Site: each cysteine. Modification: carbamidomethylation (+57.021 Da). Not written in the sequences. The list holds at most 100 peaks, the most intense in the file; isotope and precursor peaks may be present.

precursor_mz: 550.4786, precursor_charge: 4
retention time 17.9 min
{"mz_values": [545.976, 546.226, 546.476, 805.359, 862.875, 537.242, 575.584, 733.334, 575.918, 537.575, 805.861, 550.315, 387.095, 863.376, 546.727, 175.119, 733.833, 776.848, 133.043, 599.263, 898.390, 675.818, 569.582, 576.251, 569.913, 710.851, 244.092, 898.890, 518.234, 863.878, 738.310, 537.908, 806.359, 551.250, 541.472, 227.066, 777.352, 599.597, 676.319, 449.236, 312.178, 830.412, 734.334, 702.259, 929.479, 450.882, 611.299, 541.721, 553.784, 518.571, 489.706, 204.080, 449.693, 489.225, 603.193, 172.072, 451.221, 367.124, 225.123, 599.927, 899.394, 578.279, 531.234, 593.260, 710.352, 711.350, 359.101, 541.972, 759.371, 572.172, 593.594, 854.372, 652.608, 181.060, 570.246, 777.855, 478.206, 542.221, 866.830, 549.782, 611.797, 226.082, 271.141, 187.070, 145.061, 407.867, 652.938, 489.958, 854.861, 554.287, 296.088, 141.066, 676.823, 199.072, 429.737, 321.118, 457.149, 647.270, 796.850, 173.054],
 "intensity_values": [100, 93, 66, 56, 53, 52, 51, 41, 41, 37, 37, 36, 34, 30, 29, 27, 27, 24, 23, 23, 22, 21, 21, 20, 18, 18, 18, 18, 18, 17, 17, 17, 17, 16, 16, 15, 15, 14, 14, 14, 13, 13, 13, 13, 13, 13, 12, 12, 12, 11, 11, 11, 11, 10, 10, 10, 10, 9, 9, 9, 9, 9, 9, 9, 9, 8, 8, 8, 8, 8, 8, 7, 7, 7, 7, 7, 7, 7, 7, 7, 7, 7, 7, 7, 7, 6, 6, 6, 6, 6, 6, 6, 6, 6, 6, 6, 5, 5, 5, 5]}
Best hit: QDCADGSDEDRVLCEHHR
P(correct): 99%
Modified residues: only the fixed ones
Bond coverage: 14 of 17
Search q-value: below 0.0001
Organism: Mus musculus
Neutral mass: 2197.885 Da
Residues the ladder does not order: Q1-D2, R11-L13
Assigned peaks:
precursor-18(4+)	545.976
precursor-17(4+)	546.226
precursor-17(4+) M+1	546.476
y(13)(2+)	805.359
y(14)(2+)	862.875
y(13)(3+)	537.242
y(14)(3+)	575.584
y(11)(2+)	733.334
y(14)(3+) M+1	575.918
y(13)(3+) M+1	537.575
y(13)(2+) M+1	805.861
b(3)-17	387.095
y(14)(2+) M+1	863.376
precursor-17(4+) M+2	546.727
y(1)	175.119
y(11)(2+) M+1	733.833
y(12)(2+)	776.848
C(cam) immonium	133.043
y(15)(3+)	599.263
y(15)(2+)	898.390
y(10)(2+)	675.818
y(14)(3+) M+2	576.251
b(2)	244.092
y(15)(2+) M+1	898.890
y(12)(3+)	518.234
y(14)(2+) M+2	863.878
y(5)	738.310
y(13)(3+) M+2	537.908
y(13)(2+) M+2	806.359
b(2)-17	227.066
y(12)(2+) M+1	777.352
y(15)(3+) M+1	599.597
y(10)(2+) M+1	676.319
y(3)	449.236
y(2)	312.178
y(11)(2+) M+2	734.334
y(10)(3+)	450.882
y(9)(2+)	611.299
y(8)(2+)	553.784
y(12)(3+) M+1	518.571
y(16)(4+)	489.706
y(11)(3+)	489.225
y(3)(2+)	225.123
y(15)(3+) M+2	599.927
y(15)(2+) M+2	899.394
y(4)	578.279
b(5)-18	572.172
y(16)(3+)	652.608
y(12)(2+) M+2	777.855
b(15)-18(2+)	866.830
y(9)(2+) M+1	611.797
b(2)-18	226.082
internal-AD	187.070
internal-GS	145.061
y(9)(3+)	407.867
y(16)(3+) M+1	652.938
y(16)(4+) M+1	489.958
y(8)(2+) M+1	554.287
y(10)(2+) M+2	676.823
b(4)-18	457.149
y(13)-17(2+)	796.850
internal-DG	173.054

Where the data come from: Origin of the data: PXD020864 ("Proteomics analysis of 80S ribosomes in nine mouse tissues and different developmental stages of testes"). Species: Mus musculus. Recorded for this sample: material: kidney; time: adult; extract: 80S ribosome (monosome) proteins. Digest: trypsin. Instrument: Orbitrap Fusion Lumos; fragmentation: HCD.